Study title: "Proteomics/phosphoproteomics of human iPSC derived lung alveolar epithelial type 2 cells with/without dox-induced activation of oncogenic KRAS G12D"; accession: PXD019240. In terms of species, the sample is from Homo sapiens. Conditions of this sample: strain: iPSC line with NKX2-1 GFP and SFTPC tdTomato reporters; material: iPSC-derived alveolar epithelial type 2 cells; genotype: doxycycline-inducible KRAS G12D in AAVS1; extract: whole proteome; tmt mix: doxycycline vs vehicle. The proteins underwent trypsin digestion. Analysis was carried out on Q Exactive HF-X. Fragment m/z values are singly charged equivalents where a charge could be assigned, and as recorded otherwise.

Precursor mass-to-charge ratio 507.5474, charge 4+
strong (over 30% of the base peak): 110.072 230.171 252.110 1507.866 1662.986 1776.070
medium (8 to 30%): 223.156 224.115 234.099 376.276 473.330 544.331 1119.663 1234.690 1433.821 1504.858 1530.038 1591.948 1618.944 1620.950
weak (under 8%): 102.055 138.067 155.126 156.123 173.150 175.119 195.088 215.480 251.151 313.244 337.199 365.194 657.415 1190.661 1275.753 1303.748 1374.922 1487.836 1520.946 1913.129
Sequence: GGHIAK(tmt)DC(cam)K(tmt)EPK(tmt) (confident)
Modifications: a TMT 6/10/11-plex tag on K6, carbamidomethylation on C8, a TMT 6/10/11-plex tag on K9 and a TMT 6/10/11-plex tag on K12
Calculated monoisotopic mass: 2026.1602 Da
Mass error: +0.1 ppm
Explained intensity: 74%
Species: Homo sapiens
Neutral mass: 2026.160 Da
Matched peaks: 1662.986 (y8); 110.072 (H immonium); 252.110 (b3); 1776.070 (y9); 230.171 (intact tag); 473.330 (y2); 1119.663 (y5); 234.099 (b3-H2O); 1591.948 (y7); 1234.690 (y6); 223.156 (internal HI-CO); 224.115 (a3); 544.331 (internal AK(tmt)D); 376.276 (y1); 195.088 (internal GH); 337.199 (a4); 1913.129 (y10); 251.151 (internal HI); 365.194 (b4); 102.055 (E immonium); 657.415 (internal IAK(tmt)D)